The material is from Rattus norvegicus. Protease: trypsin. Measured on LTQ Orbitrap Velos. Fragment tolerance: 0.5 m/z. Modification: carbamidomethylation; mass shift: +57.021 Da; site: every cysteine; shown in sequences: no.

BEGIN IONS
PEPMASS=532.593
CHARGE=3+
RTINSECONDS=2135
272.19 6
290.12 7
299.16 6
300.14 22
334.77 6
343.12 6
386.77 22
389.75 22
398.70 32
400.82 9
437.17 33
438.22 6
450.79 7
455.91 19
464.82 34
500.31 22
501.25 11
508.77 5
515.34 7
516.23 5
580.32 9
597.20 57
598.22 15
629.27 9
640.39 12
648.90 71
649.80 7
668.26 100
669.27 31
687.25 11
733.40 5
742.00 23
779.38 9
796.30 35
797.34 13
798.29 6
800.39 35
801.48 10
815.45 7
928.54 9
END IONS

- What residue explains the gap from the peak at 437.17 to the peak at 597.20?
  Spacing 160.03 -> cysteine (C) with carbamidomethylation, residue mass 160.03.

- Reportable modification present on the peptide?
  Negative.

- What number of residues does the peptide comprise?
  13 amino acid residues.

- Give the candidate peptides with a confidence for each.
  1. LWKDSGIQACFDR, 99%

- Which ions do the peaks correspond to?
  290.12 y2, 437.17 y3, 597.20 y4, 299.16 y4++, 668.26 y5, 334.77 y5++, 796.30 y6, 398.70 y6++, 648.90 y11++, 742.00 y12++, 300.14 b2, 687.25 b6, 800.39 b7, 400.82 b7++, 928.54 b8, 464.82 b8++, 500.31 b9++, 580.32 b10++, 389.75 y6-H2O++, 515.34 a4, 438.22 y3 iso1, 598.22 y4 iso1, 669.27 y5 iso1, 797.34 y6 iso1, 801.48 b7 iso1

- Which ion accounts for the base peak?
  The ion y5 gives the peak at m/z 668.26; it corresponds to the last 5 residues (ACFDR), charge 1+.

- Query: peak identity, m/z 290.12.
  The signal at m/z 290.12 corresponds to y2, namely the last 2 residues (DR), charge 1+.

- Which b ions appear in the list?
  b2, b6, b7, b8, b9 and b10.